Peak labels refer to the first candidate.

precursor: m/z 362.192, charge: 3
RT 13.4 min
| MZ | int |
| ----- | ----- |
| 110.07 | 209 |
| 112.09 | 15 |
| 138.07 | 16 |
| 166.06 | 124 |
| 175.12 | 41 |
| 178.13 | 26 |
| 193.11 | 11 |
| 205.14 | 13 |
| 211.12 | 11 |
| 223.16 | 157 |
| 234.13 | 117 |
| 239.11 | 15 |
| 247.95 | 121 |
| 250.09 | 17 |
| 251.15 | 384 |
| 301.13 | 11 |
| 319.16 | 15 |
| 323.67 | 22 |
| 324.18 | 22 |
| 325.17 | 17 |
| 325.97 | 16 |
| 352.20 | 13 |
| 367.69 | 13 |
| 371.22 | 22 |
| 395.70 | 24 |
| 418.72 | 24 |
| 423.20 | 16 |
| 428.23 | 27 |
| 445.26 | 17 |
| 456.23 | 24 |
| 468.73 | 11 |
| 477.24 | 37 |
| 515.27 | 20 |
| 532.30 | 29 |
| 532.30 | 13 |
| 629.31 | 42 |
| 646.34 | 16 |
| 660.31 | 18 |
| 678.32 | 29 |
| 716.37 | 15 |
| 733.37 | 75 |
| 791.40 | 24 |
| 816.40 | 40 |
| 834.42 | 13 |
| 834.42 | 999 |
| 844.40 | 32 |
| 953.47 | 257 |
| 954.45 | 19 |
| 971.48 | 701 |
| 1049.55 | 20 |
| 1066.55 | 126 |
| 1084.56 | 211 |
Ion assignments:
  175.12 y1 +R
  445.26 y4 +GGR
  532.30 y5 +S
  646.34 y6 +N
  323.67 y6^2
  733.37 y7 +S
  834.42 y8 +T
  971.48 y9 +H
  251.15 b2 +LH
  352.20 b3 +T
  371.22 y3-NH3
  515.27 y5-NH3
  629.31 y6-NH3
  816.40 y8-H2O
  953.47 y9-H2O
  954.45 y9-NH3
  477.24 y9-H2O^2
  223.16 a2
  1084.56 p
  211.12 internal-HT-CO
  239.11 internal-HT
  110.07 imm H
  112.09 imm R-NH3
Best candidate: LHTSNSGGRR [near certain, 99%]
Modifications: none; Formula: C42H73N19O15; Share of listed intensity explained: 55%; Protein's organism: Homo sapiens; Precursor neutral mass: 1083.554 Da; Order not shown by the fragments: G7-R9

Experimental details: Organisms in this study: Homo sapiens and Trypanosoma cruzi cruzi. Digested with trypsin. For these measurements the instrument was TripleTOF 6600.